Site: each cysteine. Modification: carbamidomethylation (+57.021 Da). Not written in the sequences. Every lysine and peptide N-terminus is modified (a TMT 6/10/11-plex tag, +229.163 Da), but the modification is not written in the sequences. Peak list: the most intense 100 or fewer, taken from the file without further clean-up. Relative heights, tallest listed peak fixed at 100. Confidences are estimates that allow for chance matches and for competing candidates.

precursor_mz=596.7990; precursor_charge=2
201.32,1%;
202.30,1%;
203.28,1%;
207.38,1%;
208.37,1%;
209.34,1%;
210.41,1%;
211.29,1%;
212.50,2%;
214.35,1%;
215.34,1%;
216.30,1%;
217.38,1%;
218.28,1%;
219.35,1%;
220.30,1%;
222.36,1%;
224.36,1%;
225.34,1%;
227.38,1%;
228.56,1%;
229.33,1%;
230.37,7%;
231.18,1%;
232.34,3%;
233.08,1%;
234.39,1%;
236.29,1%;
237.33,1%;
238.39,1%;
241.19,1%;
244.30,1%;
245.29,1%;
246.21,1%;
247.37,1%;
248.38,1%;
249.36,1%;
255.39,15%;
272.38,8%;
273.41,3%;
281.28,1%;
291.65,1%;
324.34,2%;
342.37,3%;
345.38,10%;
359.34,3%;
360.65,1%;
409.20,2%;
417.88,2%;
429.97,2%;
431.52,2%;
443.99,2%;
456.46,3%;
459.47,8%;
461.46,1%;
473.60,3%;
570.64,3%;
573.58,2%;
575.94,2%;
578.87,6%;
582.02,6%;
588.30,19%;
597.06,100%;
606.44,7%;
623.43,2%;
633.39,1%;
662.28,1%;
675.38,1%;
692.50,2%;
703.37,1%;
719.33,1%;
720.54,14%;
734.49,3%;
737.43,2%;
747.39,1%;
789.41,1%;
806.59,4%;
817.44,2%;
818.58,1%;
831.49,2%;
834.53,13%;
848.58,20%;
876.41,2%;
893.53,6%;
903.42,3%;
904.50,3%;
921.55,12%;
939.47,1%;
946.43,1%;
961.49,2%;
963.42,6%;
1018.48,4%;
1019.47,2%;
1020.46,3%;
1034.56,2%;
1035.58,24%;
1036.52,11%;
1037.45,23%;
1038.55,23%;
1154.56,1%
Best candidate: DNFNNSPR
Probability: 0.99
Formula: C47[13C]4H78N15[15N]O17 | Theoretical neutral mass: 1191.5835 Da | Error: -0.1 ppm | Matched intensity: 30% | Source protein: Calcium-activated chloride channel regulator 4A (Clca4a, Q6Q473) | Protein positions: 803-810 | Measured neutral mass: 1191.583 Da
Ion assignments: y2 at 272.38, y3 at 359.34, y4 at 473.60, y4(2+) at 237.33, y6 at 734.49, y7 at 848.58, b1 at 345.38, b2 at 459.47, b3 at 606.44, b4 at 720.54, b5 at 834.53, b6 at 921.55, b7 at 1018.48, y3-17 at 342.37, y7-17 at 831.49, b4-17 at 703.37, b5-17 at 817.44, b6-18 at 903.42, a2 at 431.52, a4 at 692.50, a6 at 893.53, b7 isotope at 1019.47

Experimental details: The sample under study is from Mus musculus. Cleaved with trypsin. Tandem mass spectra were obtained on Orbitrap Eclipse. MS2 resolution: low (0.5 m/z tolerance).